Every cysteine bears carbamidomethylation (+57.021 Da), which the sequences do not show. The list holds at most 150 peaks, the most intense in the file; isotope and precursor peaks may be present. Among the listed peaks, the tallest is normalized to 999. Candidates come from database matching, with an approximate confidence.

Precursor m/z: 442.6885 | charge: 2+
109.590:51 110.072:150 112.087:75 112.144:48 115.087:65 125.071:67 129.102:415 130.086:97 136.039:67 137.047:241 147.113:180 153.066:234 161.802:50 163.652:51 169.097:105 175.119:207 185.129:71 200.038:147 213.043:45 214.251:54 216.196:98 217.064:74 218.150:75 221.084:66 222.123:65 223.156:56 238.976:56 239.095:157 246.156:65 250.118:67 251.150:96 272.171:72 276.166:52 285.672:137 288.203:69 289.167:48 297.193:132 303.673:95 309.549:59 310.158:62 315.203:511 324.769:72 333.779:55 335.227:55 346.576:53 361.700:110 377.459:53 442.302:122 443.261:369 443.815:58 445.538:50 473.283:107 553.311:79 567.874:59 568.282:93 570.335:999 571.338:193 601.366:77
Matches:
1. S(ph)M(ox)PNLAR	99%
Modified residues: phosphorylation on S1 and oxidation on M2
Precursor mass error: +0.2 ppm
Explained intensity: 27%
From protein: SLAIN motif-containing protein 1 (SLAIN1, Q8ND83)
Species: Homo sapiens
Precursor neutral mass: 883.362 Da
Stretches of unproven order: S1-M2, N4-L5
Assignments:
175.119,y1
246.156,y2
473.283,y4
570.335,y5
285.672,y5++
553.311,y5-NH3
217.064,b2-H3PO4
112.087,imm R-NH3
571.338,y5 M+1

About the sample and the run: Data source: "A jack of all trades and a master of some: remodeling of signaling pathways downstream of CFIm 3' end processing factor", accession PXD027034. The origin of the sample is Homo sapiens. Conditions of this sample: material: cultured cells (cell line). Which instrument? Q Exactive HF.